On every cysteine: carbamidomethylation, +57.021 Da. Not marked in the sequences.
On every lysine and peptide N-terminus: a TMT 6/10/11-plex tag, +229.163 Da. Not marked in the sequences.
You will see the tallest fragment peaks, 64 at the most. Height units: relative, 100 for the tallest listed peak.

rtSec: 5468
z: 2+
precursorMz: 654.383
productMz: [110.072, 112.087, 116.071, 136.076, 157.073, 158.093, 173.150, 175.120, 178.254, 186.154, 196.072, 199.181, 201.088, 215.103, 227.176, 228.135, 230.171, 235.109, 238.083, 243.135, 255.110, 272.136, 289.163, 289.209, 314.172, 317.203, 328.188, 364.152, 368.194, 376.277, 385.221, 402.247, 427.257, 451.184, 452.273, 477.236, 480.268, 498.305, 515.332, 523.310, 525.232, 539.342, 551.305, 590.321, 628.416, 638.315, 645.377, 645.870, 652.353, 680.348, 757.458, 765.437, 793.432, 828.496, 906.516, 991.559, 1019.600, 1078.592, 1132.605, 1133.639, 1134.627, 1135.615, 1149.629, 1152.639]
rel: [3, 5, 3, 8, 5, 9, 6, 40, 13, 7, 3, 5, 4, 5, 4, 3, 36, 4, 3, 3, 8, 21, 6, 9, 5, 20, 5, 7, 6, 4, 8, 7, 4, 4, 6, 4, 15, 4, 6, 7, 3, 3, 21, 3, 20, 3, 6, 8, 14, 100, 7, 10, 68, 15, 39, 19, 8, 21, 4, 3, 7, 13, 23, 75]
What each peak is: 175.120 (y1 +R), 289.163 (y2 +N), 402.247 (y3 +L), 515.332 (y4 +L), 628.416 (y5 +I), 757.458 (y6 +E), 828.496 (y7 +A), 991.559 (y8 +Y), 317.203 (b1 +S), 480.268 (b2 +Y), 551.305 (b3 +A), 680.348 (b4 +E), 793.432 (b5 +I), 906.516 (b6 +L), 1019.600 (b7 +L), 1133.639 (b8 +N), 158.093 (y1-NH3), 272.136 (y2-NH3), 385.221 (y3-NH3), 498.305 (y4-NH3), 289.209 (a1), 452.273 (a2), 523.310 (a3), 652.353 (a4), 765.437 (a5), 645.377 (prec-H2O(2+)), 645.870 (prec-NH3(2+)), 199.181 (int. IL-CO), 201.088 (int. AE), 227.176 (int. IL), 228.135 (int. LN), 235.109 (int. YA), 243.135 (int. EI), 314.172 (int. AEI), 364.152 (int. YAE), 427.257 (int. AEIL), 477.236 (int. YAEI), 112.087 (immonium R-NH3), 136.076 (immonium Y), 230.171 (cleaved tag)
Interpretation: SYAEILLNR (prob. 99%)
PTMs: only the fixed ones
Elemental formula: C56[13C]4H99N14[15N]O17
Share of listed intensity explained: 72%
Cleavages seen: 8 of 8
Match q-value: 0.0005
Protein match: CO-methylating acetyl-CoA synthase (Dhaf_2797, B8FXA2)
Species: Desulfitobacterium hafniense
Observed mass: 1306.751 Da
Specificity: one end was not made by the enzyme

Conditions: The material is from Desulfitobacterium hafniense DCB-2. Experimental condition: strain: DCB-2; material: cells; extract: OFF-Gel peptide fraction; fraction: 03. Proteins were cut into peptides with trypsin. How were the spectra acquired? On Orbitrap Fusion Lumos, using HCD.